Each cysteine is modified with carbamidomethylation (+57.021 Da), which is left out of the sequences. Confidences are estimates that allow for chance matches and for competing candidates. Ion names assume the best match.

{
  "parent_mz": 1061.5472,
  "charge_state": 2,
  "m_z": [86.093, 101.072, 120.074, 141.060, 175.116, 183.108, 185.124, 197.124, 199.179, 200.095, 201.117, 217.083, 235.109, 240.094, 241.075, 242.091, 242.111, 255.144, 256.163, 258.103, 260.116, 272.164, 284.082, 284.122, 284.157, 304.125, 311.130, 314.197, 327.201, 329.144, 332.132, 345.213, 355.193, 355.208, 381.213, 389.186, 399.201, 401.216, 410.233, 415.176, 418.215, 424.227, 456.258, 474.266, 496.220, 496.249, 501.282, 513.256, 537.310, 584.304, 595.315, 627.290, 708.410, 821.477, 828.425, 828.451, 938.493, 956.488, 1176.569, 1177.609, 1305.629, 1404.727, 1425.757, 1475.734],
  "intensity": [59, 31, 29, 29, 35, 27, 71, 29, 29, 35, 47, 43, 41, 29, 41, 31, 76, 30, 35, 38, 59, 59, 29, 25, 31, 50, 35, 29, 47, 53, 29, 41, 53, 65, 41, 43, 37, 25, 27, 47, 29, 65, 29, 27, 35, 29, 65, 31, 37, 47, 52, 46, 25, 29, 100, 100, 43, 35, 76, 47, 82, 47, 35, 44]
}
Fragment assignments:
  381.213 y3 +FSK
  496.249 y4 +D
  595.315 y5 +V
  821.477 y7 +LI
  256.163 b3 +AAI
  327.201 b4 +A
  584.304 b6 +QE
  101.072 imm Q
Putative peptide: AAIAQEIGEDSTDLIVDFSK
Estimated confidence: probable
PTMs: none | Chemical formula: C92H148N22O35 | Precursor error: +15.1 ppm | Backbone bonds with an ion: 7 of 19 | Organism: Klebsiella pneumoniae

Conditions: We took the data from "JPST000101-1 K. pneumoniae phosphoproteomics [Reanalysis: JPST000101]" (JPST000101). The material is from Klebsiella pneumoniae. Experimental condition: extract: phosphopeptide enrichment. For digestion, trypsin was used. Instrument of acquisition: TripleTOF 5600.